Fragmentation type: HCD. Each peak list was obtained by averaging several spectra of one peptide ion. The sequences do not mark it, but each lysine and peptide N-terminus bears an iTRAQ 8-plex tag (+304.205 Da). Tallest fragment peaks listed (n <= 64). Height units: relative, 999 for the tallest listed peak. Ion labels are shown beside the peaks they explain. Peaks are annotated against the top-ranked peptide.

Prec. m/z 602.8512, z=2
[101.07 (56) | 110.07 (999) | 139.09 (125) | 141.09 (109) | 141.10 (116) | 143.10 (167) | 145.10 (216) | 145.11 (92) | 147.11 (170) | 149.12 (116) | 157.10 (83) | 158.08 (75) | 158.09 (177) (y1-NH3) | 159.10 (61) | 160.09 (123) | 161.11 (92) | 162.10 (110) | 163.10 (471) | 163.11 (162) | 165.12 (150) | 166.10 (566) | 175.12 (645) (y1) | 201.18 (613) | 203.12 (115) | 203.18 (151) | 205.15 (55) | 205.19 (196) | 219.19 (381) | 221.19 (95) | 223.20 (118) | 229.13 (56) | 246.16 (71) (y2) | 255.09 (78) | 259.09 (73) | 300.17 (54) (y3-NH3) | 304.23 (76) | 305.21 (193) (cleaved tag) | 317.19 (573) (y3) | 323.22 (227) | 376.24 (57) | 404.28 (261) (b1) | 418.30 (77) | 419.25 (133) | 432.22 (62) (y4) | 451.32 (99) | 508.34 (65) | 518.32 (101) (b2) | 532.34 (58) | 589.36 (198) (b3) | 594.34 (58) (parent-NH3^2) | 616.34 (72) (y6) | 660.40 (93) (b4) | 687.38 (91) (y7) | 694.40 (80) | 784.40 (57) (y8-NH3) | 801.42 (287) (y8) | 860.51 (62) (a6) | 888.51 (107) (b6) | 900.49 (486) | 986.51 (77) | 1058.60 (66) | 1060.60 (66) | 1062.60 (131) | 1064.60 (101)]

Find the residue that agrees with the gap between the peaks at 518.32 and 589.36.
The gap equals 71.04 and corresponds to alanine (A), which has a residue mass of 71.04.

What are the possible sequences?
VNAALDAAR
Confidence: 99%
Could also be: none found

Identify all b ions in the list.
b1, b2, b3, b4 and b6.

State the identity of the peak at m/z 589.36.
m/z 589.36 = b3; the first 3 residues (VNA), charge 1+.

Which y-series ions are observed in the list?
y1, y2, y3, y4, y6, y7 and y8.

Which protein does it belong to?
Acetylglutamate kinase (argB, P0A6C8), residues 218 to 226.